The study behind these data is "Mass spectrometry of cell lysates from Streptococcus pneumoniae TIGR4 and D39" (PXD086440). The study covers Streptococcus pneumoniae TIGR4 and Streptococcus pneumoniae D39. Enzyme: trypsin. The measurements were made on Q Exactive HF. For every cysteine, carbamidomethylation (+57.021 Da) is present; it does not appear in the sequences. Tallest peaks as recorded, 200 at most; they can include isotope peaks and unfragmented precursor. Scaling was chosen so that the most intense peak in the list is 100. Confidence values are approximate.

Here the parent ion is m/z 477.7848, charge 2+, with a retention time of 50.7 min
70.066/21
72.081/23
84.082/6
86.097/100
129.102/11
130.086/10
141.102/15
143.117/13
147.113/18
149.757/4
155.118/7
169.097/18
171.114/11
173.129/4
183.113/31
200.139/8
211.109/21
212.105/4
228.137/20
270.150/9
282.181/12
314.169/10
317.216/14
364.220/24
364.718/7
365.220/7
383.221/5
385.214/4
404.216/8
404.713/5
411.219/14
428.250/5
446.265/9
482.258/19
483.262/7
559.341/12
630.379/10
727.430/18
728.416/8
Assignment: INPALEAVK (99%)
PTMs: none | Theoretical neutral mass: 953.5546 Da | Error: +0.5 ppm | Matched intensity: 81% | Protein match: Pyrrolidone-carboxylate peptidase (pcp, Q04L55) | Protein positions: 16-24 | Species: Streptococcus pneumoniae | Observed mass: 953.555 Da
Explained peaks:
y1: 147.113
y3: 317.216
y4: 446.265
y5: 559.341
y6: 630.379
y7: 727.430
y7^2+: 364.220
b2: 228.137
y1-18: 129.102
y1-17: 130.086
y4-18: 428.250
b2-17: 211.109
a2: 200.139
PA-28 internal: 141.102
AV-28 internal: 143.117
PA internal: 169.097
AV internal: 171.114
PAL internal: 282.181
ALE internal: 314.169
PALE internal: 411.219
PALEA internal: 482.258
P immonium: 70.066
V immonium: 72.081
K-17 immonium: 84.082
L/I immonium: 86.097
PALEA internal isotope: 483.262